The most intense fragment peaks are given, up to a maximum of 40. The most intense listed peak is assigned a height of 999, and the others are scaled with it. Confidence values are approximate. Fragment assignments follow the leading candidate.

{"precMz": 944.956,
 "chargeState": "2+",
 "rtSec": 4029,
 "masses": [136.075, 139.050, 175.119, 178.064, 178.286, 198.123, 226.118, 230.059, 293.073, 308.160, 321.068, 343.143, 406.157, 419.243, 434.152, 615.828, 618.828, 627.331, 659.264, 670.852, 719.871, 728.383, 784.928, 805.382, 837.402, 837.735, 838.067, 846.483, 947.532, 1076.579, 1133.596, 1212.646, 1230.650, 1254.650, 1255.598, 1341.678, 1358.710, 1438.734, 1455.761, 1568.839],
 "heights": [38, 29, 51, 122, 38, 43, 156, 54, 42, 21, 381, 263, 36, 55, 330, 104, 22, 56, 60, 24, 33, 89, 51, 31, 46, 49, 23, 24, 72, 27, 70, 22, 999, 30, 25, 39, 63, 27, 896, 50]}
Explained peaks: 175.119 y1 +R, 419.243 y3 +IM, 846.483 y7, 947.532 y8 +T, 1076.579 y9 +E, 1133.596 y10 +G, 1230.650 y11 +P, 615.828 y11++, 1358.710 y12 +Q, 1455.761 y13 +P, 728.383 y13++, 1568.839 y14 +L, 784.928 y14++, 321.068 b2 +C(+57.02)C(+57.02), 434.152 b3 +L, 659.264 b5 +PQ, 1212.646 y11-H2O, 1341.678 y12-NH3, 670.852 y12-H2O++, 1438.734 y13-NH3, 719.871 y13-NH3++, 293.073 a2, 406.157 a3, 198.123 internal PQ-CO, 226.118 internal PQ
Shortlist:
- C(+57.02)C(+57.02)LPQPGETSNLIIMR, probability 99%
Mods: carbamidomethylation on C1 and carbamidomethylation on C2
Calculated monoisotopic mass: 1887.9005 Da
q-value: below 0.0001
Taxon: Homo sapiens
Residues the ladder does not order: S10-I13, I14-M15

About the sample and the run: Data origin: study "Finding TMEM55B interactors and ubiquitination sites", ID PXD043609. The sample was sourced from Homo sapiens. The study asks how the lysosomal protein TMEM55B coordinates cellular responses to oxidative stress. GFP-tagged TMEM55B (wild type or the PPXY-motif mutant P66A) was immunoprecipitated from U2OS cells treated with or without sodium arsenite, and the interactors and ubiquitination sites of TMEM55B were identified by mass spectrometry. Recorded for this sample: strain: U2OS; material: cells; genotype: overexpression of TMEM55B-GFP; extract: GFP immunoprecipitation, gel bands. The protease here was trypsin. MS instrument: Orbitrap Fusion Lumos | fragmentation: HCD.